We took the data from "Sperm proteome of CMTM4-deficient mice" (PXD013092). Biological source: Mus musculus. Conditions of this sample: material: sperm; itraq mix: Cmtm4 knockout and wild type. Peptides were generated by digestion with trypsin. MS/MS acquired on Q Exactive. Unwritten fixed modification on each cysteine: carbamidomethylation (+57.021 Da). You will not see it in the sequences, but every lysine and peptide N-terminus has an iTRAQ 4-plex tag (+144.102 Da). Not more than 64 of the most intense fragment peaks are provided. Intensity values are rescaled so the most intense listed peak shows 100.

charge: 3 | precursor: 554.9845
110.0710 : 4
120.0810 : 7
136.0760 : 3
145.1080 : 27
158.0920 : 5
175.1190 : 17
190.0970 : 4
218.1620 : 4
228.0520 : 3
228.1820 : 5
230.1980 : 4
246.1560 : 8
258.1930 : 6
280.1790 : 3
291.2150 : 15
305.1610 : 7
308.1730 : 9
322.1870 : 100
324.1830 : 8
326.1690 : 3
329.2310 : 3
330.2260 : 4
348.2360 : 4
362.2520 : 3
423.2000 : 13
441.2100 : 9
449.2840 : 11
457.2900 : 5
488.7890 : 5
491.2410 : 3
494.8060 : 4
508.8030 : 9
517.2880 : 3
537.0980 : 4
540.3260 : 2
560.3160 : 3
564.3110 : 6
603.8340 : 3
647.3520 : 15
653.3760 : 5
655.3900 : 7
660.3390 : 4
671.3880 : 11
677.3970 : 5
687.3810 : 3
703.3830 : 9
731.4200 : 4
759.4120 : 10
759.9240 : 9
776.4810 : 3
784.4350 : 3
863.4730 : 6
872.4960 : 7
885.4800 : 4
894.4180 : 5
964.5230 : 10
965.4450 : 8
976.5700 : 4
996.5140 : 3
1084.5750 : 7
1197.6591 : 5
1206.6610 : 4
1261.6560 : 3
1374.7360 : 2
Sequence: IAQTEGKPLDFR
Est. probability: 99%
Next best: none in contention
Mods: only the fixed ones | Molecular formula: C69[13C]6H123N19[15N]2O21 | Calculated monoisotopic mass: 1661.9344 Da | Mass error: -1.7 ppm | Intensity explained: 54% | Bond coverage: 7 of 11 | Source protein: Serine protease 55 (Prss55, Q14BX2) | Residues: 264-275 | Organism: Mus musculus
Peak identities: 322.1870: y2, 145.1080: whole tag, 175.1190: y1, 647.3520: y5, 671.3880: b10++, 508.8030: b7++, 703.3830: y11++, 324.1830: y5++, 305.1610: y2-NH3, 120.0810: F immonium, 258.1930: b1, 457.2900: b3, 158.0920: y1-NH3, 488.7890: y7++, 330.2260: int. GK, 976.5700: y7, 230.1980: a1, 1206.6610: y9, 329.2310: b2, 560.3160: int. TEGK, 603.8340: y9++, 326.1690: int. PLD, 687.3810: b5, 540.3260: b4-H2O